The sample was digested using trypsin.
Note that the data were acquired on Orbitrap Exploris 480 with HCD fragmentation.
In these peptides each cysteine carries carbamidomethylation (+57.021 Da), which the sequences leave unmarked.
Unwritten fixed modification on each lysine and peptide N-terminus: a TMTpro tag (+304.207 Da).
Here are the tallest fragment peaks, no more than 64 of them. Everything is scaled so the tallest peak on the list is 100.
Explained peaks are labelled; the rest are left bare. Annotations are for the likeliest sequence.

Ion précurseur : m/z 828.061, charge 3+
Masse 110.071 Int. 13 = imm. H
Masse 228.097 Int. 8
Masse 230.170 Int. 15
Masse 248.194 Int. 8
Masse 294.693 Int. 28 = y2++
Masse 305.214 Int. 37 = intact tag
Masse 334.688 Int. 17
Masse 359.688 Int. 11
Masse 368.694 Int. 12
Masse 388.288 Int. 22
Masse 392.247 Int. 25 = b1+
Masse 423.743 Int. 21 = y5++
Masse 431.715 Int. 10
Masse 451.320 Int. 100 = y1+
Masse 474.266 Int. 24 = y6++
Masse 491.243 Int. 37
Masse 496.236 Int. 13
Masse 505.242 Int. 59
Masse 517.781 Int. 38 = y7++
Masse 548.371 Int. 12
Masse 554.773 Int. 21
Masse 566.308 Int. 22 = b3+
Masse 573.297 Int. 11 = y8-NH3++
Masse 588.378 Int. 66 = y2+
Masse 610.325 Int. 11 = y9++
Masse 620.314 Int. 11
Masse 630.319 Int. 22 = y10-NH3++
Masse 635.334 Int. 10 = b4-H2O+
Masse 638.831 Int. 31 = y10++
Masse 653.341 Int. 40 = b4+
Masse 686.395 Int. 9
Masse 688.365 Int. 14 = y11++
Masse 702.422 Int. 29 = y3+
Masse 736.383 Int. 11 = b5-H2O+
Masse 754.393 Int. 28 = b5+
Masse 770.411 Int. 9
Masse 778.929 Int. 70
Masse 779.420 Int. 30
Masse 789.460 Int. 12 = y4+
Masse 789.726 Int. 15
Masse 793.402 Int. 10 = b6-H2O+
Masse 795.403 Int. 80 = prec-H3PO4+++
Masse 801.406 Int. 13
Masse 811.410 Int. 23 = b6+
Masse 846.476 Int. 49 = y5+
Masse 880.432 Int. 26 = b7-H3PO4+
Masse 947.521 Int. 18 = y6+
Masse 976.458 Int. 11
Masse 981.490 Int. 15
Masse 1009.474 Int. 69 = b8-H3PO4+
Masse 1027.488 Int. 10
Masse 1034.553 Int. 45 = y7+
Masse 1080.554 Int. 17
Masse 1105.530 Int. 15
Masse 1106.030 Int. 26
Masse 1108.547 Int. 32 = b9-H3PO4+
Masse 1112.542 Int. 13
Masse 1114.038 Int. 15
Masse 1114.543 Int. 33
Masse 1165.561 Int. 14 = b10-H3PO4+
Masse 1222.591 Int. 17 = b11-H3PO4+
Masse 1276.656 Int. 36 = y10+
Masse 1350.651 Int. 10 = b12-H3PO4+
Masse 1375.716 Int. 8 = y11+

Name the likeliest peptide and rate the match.
SSSSTGS(+79.97)EVGGQSTGSNHK
P(correct): 99%

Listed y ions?
y1, y2, y3, y4, y5, y6, y7, y9, y10 and y11.

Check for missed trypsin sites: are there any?
None were missed.

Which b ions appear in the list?
b1, b3, b4, b5 and b6.